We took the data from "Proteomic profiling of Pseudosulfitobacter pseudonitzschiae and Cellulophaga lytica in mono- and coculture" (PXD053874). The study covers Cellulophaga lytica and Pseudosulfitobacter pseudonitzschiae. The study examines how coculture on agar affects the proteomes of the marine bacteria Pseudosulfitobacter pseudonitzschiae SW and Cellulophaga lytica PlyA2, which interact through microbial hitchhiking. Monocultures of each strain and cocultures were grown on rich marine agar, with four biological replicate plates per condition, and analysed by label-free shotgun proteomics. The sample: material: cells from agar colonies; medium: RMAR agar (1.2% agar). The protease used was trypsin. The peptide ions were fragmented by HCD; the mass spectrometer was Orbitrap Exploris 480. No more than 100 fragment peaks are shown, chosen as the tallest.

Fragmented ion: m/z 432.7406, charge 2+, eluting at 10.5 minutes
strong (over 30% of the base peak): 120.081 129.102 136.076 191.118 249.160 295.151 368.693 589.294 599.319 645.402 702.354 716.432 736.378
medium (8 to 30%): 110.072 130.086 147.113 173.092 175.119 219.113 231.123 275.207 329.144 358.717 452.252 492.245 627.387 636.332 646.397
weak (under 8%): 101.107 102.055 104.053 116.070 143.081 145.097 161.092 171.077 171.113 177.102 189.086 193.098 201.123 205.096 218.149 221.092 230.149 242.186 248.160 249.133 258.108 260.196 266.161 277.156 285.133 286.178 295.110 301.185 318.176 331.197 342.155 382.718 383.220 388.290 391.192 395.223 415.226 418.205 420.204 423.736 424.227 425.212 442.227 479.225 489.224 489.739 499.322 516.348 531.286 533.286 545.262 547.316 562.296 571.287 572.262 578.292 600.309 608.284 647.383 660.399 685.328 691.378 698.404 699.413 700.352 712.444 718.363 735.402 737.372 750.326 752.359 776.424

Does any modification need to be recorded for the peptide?
None.

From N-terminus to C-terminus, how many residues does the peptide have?
Residue count: 7.

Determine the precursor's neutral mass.
Neutral mass: 863.467 Da; formula: (m/z − 1.00728) × 2.

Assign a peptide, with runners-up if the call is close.
- KHFGFTK, high

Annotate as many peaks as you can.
{"y_1+": 147.113, "y_2+": 248.160, "y_4+": 452.252, "y_5+": 599.319, "y_6+": 736.378, "y_6++": 368.693, "b_2+": 266.161, "b_6+": 718.363, "y_1-H2O+": 129.102, "y_1-NH3+": 130.086, "y_2-H2O+": 230.149, "b_2-NH3+": 249.133, "b_6-H2O+": 700.352, "a_1+": 101.107, "precursor-H2O++": 423.736, "precursor-NH3++": 424.227, "int HFG": 342.155, "int HFGF": 489.224, "H immonium": 110.072, "F immonium": 120.081}
Likely co-fragmented peptide: FAEQLKK, charge 2, m/z 432.26; its peaks: b_2+ 219.113, y_2+ 275.207, y_3+ 388.290, y_4+ 516.348, b_5+ 589.294, y_6+ 716.432